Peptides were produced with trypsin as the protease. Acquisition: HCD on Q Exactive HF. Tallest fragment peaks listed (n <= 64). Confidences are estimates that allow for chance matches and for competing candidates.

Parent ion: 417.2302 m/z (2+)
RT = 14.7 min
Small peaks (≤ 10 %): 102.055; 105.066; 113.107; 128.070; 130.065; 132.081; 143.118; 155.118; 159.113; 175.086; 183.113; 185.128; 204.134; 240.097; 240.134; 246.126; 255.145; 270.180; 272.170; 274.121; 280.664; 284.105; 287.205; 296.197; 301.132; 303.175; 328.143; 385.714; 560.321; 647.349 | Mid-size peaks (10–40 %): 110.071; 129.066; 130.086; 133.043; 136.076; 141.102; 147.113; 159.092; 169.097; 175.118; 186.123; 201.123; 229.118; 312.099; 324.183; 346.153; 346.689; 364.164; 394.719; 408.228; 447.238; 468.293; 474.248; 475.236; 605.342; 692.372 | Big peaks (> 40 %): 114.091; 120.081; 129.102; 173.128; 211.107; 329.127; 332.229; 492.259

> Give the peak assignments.
ion	m/z
imm(Y)	136.076
y1	175.118
a2	201.123
b2-H2O	211.107
b2	229.118
y2-NH3	255.145
y2	272.170
y5++	303.175
prec-H2O++	408.228
y4-H2O	474.248
y4-NH3	475.236
y4	492.259
y5	605.342

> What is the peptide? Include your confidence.
LDLGYPR
Confidence in the match: fairly confident
Alternative assignments: -

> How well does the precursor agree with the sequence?
Computed m/z 417.2294, giving +1.9 ppm error.

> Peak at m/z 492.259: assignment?
The peak at m/z 492.259 is assigned to y4, which represents the last 4 residues (GYPR), charge 1+.

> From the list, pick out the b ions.
b2.

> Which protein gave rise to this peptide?
Syntaxin-1A (Stx1a, D6RFB9), residues 245 to 251.